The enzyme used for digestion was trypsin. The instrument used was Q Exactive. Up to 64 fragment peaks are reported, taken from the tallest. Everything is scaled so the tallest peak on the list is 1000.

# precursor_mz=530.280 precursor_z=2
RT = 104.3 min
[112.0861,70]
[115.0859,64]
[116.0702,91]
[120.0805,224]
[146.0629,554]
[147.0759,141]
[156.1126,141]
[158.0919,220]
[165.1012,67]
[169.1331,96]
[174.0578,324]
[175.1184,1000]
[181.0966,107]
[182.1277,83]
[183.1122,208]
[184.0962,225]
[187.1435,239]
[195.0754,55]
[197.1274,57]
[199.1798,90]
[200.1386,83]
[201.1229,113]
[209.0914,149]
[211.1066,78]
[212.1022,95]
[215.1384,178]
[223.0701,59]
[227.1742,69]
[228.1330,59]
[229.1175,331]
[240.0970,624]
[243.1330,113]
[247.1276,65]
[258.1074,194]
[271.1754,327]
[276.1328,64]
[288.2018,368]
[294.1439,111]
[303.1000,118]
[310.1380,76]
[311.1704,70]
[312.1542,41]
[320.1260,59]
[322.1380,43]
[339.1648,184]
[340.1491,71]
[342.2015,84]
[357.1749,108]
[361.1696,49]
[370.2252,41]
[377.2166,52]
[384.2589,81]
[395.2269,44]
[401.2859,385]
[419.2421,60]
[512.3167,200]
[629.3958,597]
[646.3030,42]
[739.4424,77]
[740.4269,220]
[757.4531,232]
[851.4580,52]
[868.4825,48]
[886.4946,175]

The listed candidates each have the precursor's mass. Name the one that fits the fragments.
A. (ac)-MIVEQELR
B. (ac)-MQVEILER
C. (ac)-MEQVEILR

(ac)-MEQVEILR, listed as C.

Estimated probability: 99%
Labelled peaks:
m/z 112.0861: R-NH3 immonium
m/z 146.0629: a1
m/z 158.0919: y1-NH3
m/z 174.0578: b1
m/z 175.1184: y1
m/z 199.1798: int(IL-CO)
m/z 200.1386: int(QV-CO)
m/z 201.1229: int(VE-CO)
m/z 211.1066: int(VE-H2O)
m/z 215.1384: int(EI-CO)
m/z 227.1742: int(IL)
m/z 228.1330: int(QV)
m/z 229.1175: int(VE)
m/z 240.0970: int(EQ-H2O)
m/z 243.1330: int(EI)
m/z 258.1074: int(EQ)
m/z 271.1754: y2-NH3
m/z 288.2018: y2
m/z 303.1000: b2
m/z 339.1648: int(EQV-H2O)
m/z 342.2015: int(VEI)
m/z 357.1749: int(EQV)
m/z 370.2252: y6-H2O^2+
m/z 384.2589: y3-NH3
m/z 401.2859: y3
m/z 512.3167: y4-H2O
m/z 629.3958: y5
m/z 739.4424: y6-H2O
m/z 740.4269: y6-NH3
m/z 757.4531: y6
m/z 868.4825: y7-H2O
m/z 886.4946: y7